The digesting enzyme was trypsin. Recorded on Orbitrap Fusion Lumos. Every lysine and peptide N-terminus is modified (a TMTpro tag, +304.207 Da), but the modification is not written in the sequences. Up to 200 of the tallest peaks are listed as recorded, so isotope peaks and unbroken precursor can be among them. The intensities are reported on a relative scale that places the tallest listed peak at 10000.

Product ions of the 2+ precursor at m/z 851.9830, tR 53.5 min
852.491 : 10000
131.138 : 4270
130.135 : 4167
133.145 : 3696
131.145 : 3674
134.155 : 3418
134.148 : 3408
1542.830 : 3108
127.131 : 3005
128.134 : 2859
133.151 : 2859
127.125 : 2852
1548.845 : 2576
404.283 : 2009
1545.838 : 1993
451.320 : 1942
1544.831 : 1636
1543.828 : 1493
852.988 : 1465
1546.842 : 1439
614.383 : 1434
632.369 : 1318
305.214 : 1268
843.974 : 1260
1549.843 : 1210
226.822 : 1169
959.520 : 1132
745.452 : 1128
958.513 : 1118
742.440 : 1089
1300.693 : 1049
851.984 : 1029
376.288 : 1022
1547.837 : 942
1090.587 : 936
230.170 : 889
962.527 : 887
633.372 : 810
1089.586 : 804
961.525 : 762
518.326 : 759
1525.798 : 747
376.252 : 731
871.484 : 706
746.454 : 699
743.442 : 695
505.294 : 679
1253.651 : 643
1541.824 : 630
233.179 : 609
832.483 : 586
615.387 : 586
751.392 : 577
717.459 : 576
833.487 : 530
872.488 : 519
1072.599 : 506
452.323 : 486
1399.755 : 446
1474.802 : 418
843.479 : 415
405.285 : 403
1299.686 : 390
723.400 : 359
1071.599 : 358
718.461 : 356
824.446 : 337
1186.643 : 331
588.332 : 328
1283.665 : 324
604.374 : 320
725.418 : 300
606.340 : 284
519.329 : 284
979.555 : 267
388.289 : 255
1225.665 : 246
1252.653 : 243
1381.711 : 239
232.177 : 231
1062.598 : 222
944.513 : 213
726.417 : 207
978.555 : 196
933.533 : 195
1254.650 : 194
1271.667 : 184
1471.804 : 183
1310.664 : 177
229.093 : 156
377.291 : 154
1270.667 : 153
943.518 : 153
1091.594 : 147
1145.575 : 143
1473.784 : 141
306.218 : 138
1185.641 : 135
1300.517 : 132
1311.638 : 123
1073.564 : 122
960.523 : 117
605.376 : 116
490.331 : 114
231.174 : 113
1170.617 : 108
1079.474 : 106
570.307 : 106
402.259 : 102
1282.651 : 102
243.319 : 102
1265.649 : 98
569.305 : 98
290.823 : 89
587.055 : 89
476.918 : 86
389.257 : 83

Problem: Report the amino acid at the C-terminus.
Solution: Lysine, i.e. K.

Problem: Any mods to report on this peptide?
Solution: No.

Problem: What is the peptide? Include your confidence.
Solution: VNNLSEQYK
Confidence: secure

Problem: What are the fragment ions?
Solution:
reporter ion	127.125
reporter ion	127.131
reporter ion	128.134
reporter ion	130.135
reporter ion	131.138
reporter ion	131.145
reporter ion	133.145
reporter ion	133.151
reporter ion	134.148
reporter ion	134.155
whole tag	305.214
whole tag isotope	306.218
a1	376.288
a1 isotope	377.291
b1	404.283
b1 isotope	405.285
y1	451.320
y1 isotope	452.323
a2	490.331
b2	518.326
b2 isotope	519.329
a3	604.374
a3 isotope	605.376
y2	614.383
y2 isotope	615.387
b3	632.369
b3 isotope	633.372
a4	717.459
a4 isotope	718.461
y3-NH3	725.418
y3-NH3 isotope	726.417
y3	742.440
y3 isotope	743.442
b4	745.452
b4 isotope	746.454
b5	832.483
b5 isotope	833.487
precursor-NH3 2+	843.479
precursor 2+	851.984
y4	871.484
y4 isotope	872.488
a6	933.533
b6-H2O	943.518
y5	958.513
y5 isotope	959.520
y5 2nd isotope	960.523
b6	961.525
b6 isotope	962.527
y6	1071.599
b7	1089.586
b7 isotope	1090.587
b7 2nd isotope	1091.594
y7	1185.641
b8	1252.653
y8-NH3	1282.651
y8	1299.686

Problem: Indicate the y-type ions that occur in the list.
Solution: y1, y2, y3, y4, y5, y6, y7 and y8.

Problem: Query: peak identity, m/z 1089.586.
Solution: You are looking at b7 at m/z 1089.586, which corresponds to the first 7 residues (VNNLSEQ), charge 1+.